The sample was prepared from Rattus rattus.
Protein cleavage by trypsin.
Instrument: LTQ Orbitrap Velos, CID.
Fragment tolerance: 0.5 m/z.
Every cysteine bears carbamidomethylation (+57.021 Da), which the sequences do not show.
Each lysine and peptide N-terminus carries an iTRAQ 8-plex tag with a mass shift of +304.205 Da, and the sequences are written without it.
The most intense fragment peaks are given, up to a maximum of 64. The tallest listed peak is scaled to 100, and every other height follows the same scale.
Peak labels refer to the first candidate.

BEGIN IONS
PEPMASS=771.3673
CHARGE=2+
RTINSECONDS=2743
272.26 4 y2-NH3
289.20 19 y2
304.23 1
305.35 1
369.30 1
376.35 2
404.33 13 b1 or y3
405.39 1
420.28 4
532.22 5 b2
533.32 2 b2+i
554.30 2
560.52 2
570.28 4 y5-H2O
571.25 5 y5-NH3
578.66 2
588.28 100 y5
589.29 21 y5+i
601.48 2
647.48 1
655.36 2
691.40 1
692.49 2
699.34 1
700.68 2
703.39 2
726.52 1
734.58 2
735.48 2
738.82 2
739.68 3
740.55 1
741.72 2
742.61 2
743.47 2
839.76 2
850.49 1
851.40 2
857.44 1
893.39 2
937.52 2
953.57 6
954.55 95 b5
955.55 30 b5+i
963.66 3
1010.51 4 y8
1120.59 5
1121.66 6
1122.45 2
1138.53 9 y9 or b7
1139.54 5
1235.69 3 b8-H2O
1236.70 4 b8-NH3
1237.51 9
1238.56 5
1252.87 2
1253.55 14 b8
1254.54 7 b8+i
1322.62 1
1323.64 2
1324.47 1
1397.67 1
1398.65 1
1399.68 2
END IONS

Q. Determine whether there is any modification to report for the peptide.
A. The answer is no.

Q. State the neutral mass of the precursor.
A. Multiplying (m/z − 1.00728) by 2 gives a neutral mass of 1540.720 Da.

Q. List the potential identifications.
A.
* VQCFDPSDNR, 0.99

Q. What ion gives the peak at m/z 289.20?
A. m/z 289.20, ion y2, the last 2 residues (NR), charge 1+.